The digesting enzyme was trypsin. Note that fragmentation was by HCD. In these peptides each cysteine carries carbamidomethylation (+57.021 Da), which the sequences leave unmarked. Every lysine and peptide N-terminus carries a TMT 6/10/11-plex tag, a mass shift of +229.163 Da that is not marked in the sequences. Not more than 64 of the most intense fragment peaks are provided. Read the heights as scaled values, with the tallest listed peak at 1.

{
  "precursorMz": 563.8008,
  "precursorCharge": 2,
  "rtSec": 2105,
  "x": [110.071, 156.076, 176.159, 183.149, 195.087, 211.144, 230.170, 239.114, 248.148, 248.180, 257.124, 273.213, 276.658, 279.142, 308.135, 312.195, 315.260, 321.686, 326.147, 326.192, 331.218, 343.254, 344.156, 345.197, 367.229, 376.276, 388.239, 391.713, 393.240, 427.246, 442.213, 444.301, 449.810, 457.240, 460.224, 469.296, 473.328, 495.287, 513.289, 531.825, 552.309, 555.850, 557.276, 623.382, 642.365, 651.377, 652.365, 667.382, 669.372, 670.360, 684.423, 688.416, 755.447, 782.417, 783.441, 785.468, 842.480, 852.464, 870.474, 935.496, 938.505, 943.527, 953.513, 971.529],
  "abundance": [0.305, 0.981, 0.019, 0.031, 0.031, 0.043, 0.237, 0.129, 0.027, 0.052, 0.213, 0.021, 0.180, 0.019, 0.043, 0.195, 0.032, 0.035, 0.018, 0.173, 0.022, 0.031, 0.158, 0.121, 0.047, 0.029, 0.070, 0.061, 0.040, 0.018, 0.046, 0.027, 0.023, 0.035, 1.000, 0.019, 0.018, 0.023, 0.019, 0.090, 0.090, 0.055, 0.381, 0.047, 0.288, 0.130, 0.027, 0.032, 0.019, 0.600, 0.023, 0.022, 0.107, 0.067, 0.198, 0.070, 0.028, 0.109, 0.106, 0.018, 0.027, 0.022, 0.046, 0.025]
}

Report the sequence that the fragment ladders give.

Converting the precursor at m/z 563.8008 (2+) to neutral mass gives 1125.587 Da.

Here is the y series, read from the C-terminus and starting from water plus a proton (19.018):
y1 156.076: +137.058 = H
y2 257.124: +101.048 = T
y3 344.156: +87.032 = S
y4 457.240: +113.084 = L/I
y6 667.382: +210.142 = a gap consistent with L/I + P
Step from the last y ion to MH+: 459.21 = maybe D + D, after taking off the terminal +229.16

With a proton (1.007) as the starting point, the b ladder from the N-terminus reads:
b1 345.197: +344.190 = D with the terminal +229.16
b2 460.224: +115.027 = D
b3 557.276: +97.052 = P
b4 670.360: +113.084 = L/I
b5 783.441: +113.081 = L/I
b6 870.474: +87.033 = S
b7 971.529: +101.055 = T
From the final b ion to the full peptide (MH+, water subtracted): 137.05 = H

Peptide match DDPIISTH; calc. mass 1125.587 Da. The ladders do not distinguish L from I.

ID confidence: 99%
Annotation: 110.071 -> immonium H | 156.076 -> y1 | 183.149 -> int. PI-CO | 211.144 -> int. PI | 230.170 -> intact tag | 239.114 -> y2-H2O | 257.124 -> y2 | 276.658 -> y5-H2O^2 | 326.147 -> y3-H2O | 344.156 -> y3 | 345.197 -> b1 | 442.213 -> b2-H2O | 457.240 -> y4 | 460.224 -> b2 | 552.309 -> y5-H2O | 557.276 -> b3 | 642.365 -> a4 | 667.382 -> y6 | 670.360 -> b4 | 755.447 -> a5 | 783.441 -> b5 | 842.480 -> a6 | 852.464 -> b6-H2O | 870.474 -> b6 | 943.527 -> a7 | 953.513 -> b7-H2O | 971.529 -> b7